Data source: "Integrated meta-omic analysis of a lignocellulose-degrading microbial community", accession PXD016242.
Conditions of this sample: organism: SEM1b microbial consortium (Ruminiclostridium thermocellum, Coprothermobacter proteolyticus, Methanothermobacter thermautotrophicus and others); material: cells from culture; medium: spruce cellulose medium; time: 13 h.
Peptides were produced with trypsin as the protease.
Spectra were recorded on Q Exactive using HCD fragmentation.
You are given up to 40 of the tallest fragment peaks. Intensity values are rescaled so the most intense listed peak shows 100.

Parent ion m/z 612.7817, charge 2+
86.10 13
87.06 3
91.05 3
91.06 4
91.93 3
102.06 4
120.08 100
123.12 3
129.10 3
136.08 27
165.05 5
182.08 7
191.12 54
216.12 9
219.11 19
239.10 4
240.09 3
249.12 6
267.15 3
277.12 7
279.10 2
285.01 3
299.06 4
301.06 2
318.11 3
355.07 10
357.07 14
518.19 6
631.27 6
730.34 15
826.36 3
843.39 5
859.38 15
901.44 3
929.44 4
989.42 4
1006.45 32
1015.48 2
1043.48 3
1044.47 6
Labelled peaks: {"y1+": 182.08, "y4+": 518.19, "y5+": 631.27, "y6+": 730.34, "y7+": 859.38, "y8+": 1006.45, "b2+": 219.11, "b8+": 929.44, "b9+": 1043.48, "y2-NH3+": 279.10, "y8-NH3+": 989.42, "a2+": 191.12, "a8+": 901.44, "a9+": 1015.48, "internal-FE-CO": 249.12, "internal-FE": 277.12, "Imm-L/I": 86.10, "Imm-N": 87.06, "Imm-E": 102.06, "Imm-F": 120.08, "Imm-Y": 136.08}
Top candidate: AFFEVLAENY with a sodium ion in place of a proton (+21.982 Da) (unlocalised)
P(correct): 0.90